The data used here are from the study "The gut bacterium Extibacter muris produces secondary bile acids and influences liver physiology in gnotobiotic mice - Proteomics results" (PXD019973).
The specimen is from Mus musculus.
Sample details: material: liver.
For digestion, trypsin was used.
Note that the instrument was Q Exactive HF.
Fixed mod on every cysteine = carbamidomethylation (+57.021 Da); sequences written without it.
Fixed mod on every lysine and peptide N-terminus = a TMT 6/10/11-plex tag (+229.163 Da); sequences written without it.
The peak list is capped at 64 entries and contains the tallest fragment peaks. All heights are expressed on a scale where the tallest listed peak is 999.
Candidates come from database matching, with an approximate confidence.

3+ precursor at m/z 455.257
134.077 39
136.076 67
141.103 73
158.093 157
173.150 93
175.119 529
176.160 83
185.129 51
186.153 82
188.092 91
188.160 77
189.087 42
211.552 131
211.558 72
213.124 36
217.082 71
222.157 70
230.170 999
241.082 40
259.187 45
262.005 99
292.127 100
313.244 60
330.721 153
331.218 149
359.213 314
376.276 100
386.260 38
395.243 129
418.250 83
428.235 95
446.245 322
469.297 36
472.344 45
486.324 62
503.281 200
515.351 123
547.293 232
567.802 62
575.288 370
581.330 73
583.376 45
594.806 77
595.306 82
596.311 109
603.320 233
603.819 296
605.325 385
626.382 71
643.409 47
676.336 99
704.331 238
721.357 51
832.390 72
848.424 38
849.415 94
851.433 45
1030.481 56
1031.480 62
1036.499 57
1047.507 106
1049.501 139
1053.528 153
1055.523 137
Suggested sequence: ESEEQKR
Assignment confidence: 0.99
Mods: only the fixed ones | Intensity explained: 51% | Backbone bonds with an ion: 6 of 6 | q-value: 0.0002 | Protein match: Glutamate dehydrogenase 1, mitochondrial (Glud1, P26443) | Location: 93-99 | Species: Mus musculus | Residues the ladder does not order: none
What each peak is:
- y1-NH3, 158.093
- y1, 175.119
- cleaved tag, 230.170
- y3++, 330.721
- a1, 331.218
- b1, 359.213
- y4++, 395.243
- a2, 418.250
- b2-H2O, 428.235
- b2, 446.245
- y6++, 503.281
- y2-NH3, 515.351
- a3, 547.293
- b3, 575.288
- y3-NH3, 643.409
- a4, 676.336
- b4, 704.331
- b5, 832.390